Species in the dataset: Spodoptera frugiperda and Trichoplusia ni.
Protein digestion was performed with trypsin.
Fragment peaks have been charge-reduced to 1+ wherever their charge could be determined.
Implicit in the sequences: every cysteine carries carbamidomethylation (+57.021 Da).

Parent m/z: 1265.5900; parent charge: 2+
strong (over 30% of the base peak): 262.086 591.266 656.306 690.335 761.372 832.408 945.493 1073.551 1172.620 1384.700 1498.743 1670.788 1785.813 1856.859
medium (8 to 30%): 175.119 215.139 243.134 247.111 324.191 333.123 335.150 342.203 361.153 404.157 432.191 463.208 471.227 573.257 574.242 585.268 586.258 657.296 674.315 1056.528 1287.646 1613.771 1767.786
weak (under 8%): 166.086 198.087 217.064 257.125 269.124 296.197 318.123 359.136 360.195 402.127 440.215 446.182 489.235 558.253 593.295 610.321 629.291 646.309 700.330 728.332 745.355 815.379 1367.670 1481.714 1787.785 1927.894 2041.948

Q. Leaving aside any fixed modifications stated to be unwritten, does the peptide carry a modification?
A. Yes. Mods: oxidation on M4 and deamidation on N8.

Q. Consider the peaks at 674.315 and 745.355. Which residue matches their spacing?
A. The interval measures 71.040 and matches alanine (A), residue mass 71.037.

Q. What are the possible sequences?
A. ELVM(ox)NAAN(deam)GDNPDVQLAAVQQCR (99%)

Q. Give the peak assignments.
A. 1384.70 y12+; 761.37 y6+; 591.27 y4+; 832.41 y7+; 1073.55 y9+; 1172.62 y10+; 690.34 y5+; 945.49 y8+; 1785.81 y16+; 1498.74 y13+; 1670.79 y15+; 1856.86 y17+; 262.09 internal M(ox)N; 656.31 b6-H2O+; 333.12 internal M(ox)NA; 463.21 y3+; 175.12 y1+; 324.19 b3-H2O+; 335.15 y2+; 657.30 b6-NH3+; 243.13 b2+; 586.26 b5-NH3+; 361.15 internal VM(ox)N; 471.23 b4-H2O+; 247.11 internal VM(ox); 1613.77 y14+; 1056.53 y9-NH3+; 215.14 a2+; 574.24 y4-NH3+; 342.20 b3+; 674.32 b6+; 432.19 internal VM(ox)NA; 404.16 internal M(ox)NAA; 585.27 b5-H2O+; 573.26 y4-H2O+; 1287.65 y11+; 2041.95 y19+; 1927.89 y18+; 1481.71 y13-NH3+; 610.32 b6-CH4SO+; 728.33 b7-NH3+; 440.22 internal PDVQ; 446.18 y3-NH3+; 402.13 internal N(deam)GDN; 489.24 b4+; 318.12 y2-NH3+; 815.38 y7-NH3+; 360.20 internal LVM(ox); 257.13 internal QQ; 1367.67 y12-NH3+; 745.36 b7+